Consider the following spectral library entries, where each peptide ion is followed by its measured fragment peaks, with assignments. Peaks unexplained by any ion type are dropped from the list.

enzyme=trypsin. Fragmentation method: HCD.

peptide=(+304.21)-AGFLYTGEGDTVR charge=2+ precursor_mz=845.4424
{120.081, 8} imm F|{136.076, 13} imm Y|{158.093, 9} y1-NH3
{175.119, 68} y1|{274.188, 11} y2|{305.214, 29} tag ion
{348.257, 19} a1|{375.235, 100} y3|{376.253, 37} b1
{433.273, 21} b2|{547.284, 50} y5|{552.346, 15} a3
{580.342, 34} b3|{693.426, 39} b4|{733.347, 15} y7
{834.396, 17} y8|{836.434, 10} p-H2O++|{856.490, 23} b5
{957.539, 9} b6|{997.460, 24} y9|{1110.544, 15} y10
{1143.601, 9} b8|{1257.612, 9} y11|{1314.634, 30} y12
P(correct): 99%